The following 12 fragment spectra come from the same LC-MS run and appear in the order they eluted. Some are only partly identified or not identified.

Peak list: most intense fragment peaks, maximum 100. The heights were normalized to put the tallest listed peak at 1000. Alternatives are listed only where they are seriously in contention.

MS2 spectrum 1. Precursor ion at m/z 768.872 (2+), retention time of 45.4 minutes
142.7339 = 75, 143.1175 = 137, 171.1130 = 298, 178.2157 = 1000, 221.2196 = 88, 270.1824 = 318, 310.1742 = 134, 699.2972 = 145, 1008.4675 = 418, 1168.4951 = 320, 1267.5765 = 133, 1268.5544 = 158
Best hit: AVVVC[Carbamidomethyl]PK[GG]DEDYK
Estimated probability: 90%
Share of listed intensity explained: 59%
Bond coverage: 5 of 11
Interpreted peaks:
1008.4675,y7+
1168.4951,y8+
270.1824,b3+
171.1130,b2+
699.2972,int PK[GG]DED
143.1175,a2+
310.1742,y2+
1267.5765,y9+

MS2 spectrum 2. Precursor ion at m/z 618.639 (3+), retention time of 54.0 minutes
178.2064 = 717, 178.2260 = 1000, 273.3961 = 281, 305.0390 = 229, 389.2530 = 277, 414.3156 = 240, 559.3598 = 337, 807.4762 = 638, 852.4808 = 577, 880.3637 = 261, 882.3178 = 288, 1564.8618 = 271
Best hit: AGPESDAQYQFTGIK[GG]K
Estimated probability: 55%
Alternative assignments: AGPESDAQYQFTGIKK[GG] (prob. 5%); another sequence or form (prob. 40%)
Too few site-determining ions to place the modification firmly.
Interpreted peaks for the first candidate:
807.4762,y6+
559.3598,y4+
389.2530,y2+

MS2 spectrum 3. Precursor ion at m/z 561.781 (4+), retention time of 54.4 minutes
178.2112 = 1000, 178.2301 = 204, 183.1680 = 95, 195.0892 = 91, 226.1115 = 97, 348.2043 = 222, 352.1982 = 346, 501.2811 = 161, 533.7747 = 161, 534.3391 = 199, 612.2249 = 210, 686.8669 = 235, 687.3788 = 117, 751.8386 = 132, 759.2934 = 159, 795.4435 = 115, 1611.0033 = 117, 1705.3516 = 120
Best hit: HTDEEFLK[GG]QASSQKPAWK
Estimated probability: 35%
Alternative assignments: HTDEEFLKQASSQK[GG]PAWK (prob. 20%); another sequence or form (prob. 45%)
Too few site-determining ions to place the modification firmly.
Interpreted peaks for the first candidate:
686.8669,y11++
612.2249,b5+
501.2811,y4+
759.2934,b6+

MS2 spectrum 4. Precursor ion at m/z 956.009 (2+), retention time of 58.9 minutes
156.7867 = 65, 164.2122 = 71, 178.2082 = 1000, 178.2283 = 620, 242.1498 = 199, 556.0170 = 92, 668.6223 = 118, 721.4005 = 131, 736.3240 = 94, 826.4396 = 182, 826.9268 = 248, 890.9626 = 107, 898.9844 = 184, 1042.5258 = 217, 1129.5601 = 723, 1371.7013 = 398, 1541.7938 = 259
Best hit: LQQGIK[GG]SGTYLQGTFR
Estimated probability: 90%
Share of listed intensity explained: 52%
Bond coverage: 6 of 15
Interpreted peaks:
1129.5601,y10+
1371.7013,y11+
1541.7938,y13+
826.9268,y14-NH3++
1042.5258,y9+
242.1498,b2+
826.4396,y14-H2O++
721.4005,y6+
890.9626,y15-NH3++

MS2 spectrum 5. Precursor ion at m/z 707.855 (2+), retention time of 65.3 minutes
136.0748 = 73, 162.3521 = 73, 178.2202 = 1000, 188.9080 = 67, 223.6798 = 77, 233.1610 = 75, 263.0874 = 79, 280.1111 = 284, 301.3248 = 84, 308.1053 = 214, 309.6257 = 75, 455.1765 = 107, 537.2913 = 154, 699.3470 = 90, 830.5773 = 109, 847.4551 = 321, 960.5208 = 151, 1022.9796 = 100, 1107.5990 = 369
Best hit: C[Carbamidomethyl]FFLSK[GG]IEEK
Estimated probability: 60%
Alternative assignments: C[Carbamidomethyl]FFLSKIEEK[GG] (prob. 30%)
Too few site-determining ions to place the modification firmly.
Interpreted peaks for the first candidate:
1107.5990,y8+
847.4551,y6+
280.1111,a2+
308.1053,b2+
960.5208,y7+
455.1765,b3+
699.3470,p-NH3++

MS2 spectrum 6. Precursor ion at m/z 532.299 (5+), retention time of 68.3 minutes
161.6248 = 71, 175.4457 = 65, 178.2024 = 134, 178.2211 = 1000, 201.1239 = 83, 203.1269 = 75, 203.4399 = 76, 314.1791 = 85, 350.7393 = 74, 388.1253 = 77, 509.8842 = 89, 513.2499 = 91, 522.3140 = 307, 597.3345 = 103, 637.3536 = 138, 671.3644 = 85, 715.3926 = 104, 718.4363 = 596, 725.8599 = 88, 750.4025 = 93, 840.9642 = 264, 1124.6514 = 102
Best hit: ISAK[GG]AALAHPFFQDVTKPVPHLR
Estimated probability: 60%
Alternative assignments: another sequence or form (prob. 40%)
Interpreted peaks:
718.4363,y6+
522.3140,y4+
840.9642,y14++
715.3926,y19+++
201.1239,b2+

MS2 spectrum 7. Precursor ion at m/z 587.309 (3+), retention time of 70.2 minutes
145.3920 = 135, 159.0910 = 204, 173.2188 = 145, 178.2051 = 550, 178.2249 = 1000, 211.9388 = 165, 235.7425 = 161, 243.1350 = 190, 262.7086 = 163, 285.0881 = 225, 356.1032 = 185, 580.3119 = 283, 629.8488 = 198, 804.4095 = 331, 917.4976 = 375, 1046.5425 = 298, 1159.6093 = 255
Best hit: WDVTVLELSYHK[GG]R
Estimated probability: 90%
Share of listed intensity explained: 40%
Bond coverage: 5 of 12
Interpreted peaks:
917.4976,y6+
804.4095,y5+
1046.5425,y7+
580.3119,y8++
1159.6093,y8+
159.0910,imm(W)
629.8488,y9++

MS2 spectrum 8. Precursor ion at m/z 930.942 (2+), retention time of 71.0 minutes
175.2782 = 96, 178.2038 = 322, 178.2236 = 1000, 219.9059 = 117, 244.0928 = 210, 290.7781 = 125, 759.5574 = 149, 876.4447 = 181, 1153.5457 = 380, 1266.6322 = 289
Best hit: DQFGFINYEVGDSK[GG]K
Estimated probability: 75%
Alternative assignments: DQFGFINYEVGDSKK[GG] (prob. 10%)
Too few site-determining ions to place the modification firmly.
Interpreted peaks for the first candidate:
1153.5457,y9+
1266.6322,y10+
244.0928,b2+
876.4447,y7+

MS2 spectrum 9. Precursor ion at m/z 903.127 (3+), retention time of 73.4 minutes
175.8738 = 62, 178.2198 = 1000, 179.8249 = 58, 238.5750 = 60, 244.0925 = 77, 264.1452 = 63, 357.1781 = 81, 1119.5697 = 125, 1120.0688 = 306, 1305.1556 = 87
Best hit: NELLPSHPLELSEK[GG]NFQLNQDK
Estimated probability: 55%
Alternative assignments: another sequence or form (prob. 45%)
Interpreted peaks:
1120.0688,y18++ 13C
1119.5697,y18++
357.1781,b3+
244.0925,b2+

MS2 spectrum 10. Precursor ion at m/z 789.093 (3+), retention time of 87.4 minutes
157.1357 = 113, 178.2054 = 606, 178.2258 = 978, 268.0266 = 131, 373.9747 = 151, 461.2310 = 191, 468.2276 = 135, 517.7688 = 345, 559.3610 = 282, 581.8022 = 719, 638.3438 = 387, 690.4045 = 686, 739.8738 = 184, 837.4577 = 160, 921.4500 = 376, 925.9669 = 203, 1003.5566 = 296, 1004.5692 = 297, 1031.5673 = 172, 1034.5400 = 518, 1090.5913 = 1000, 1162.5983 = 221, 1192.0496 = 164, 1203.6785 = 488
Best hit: K[GG]VQHQDALQISDVVMASLLR
Estimated probability: 90%
Share of listed intensity explained: 63%
Bond coverage: 7 of 19
Interpreted peaks:
1090.5913,y10+
581.8022,b9++
690.4045,y6+
1034.5400,b8+
1203.6785,y11+
638.3438,b10++
921.4500,b7+
517.7688,b8++
1003.5566,y9+
559.3610,y5+
1162.5983,b9+
461.2310,b7++

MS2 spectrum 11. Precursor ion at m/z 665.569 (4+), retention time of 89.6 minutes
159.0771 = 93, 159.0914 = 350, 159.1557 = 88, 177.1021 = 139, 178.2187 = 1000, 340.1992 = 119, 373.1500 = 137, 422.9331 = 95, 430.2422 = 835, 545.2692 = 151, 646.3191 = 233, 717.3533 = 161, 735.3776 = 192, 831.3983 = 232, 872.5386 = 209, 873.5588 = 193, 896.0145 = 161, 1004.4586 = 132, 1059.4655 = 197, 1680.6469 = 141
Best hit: ADWLSHYWMPK[GG]WINATDPSAR
Estimated probability: 90%
Share of listed intensity explained: 56%
Bond coverage: 8 of 20
Interpreted peaks:
430.2422,y4+
159.0914,imm(W)
646.3191,y6+
831.3983,y8+
1059.4655,b8+
735.3776,y12++
717.3533,y7+
545.2692,y5+
373.1500,b3+
340.1992,int PK[GG]
159.0771,a2+

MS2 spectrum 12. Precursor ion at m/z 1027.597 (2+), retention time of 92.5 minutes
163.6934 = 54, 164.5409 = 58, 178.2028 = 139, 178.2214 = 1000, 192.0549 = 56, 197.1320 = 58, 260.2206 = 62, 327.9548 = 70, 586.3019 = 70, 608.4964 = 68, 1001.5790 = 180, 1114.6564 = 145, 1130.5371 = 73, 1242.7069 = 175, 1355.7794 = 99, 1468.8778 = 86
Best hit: LIETELLQLTQLELK[GG]R
Estimated probability: 90%
Share of listed intensity explained: 32%
Bond coverage: 5 of 15
Interpreted peaks:
1001.5790,y7+
1242.7069,y9+
1114.6564,y8+
1355.7794,y10+
1468.8778,y11+
586.3019,b5+

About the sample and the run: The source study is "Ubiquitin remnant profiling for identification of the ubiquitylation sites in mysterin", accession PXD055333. The sample is from Homo sapiens. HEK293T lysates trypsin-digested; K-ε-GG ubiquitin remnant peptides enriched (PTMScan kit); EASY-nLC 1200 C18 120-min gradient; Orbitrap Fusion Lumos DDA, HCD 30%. Conditions of this sample: strain: HEK293T; material: cells; genotype: mysterin ATPase mutant (K2426A/K2775A) overexpression; extract: K-ε-GG ubiquitin remnant peptide enrichment. The proteins had been digested by trypsin. Acquisition: HCD on Orbitrap Fusion Lumos.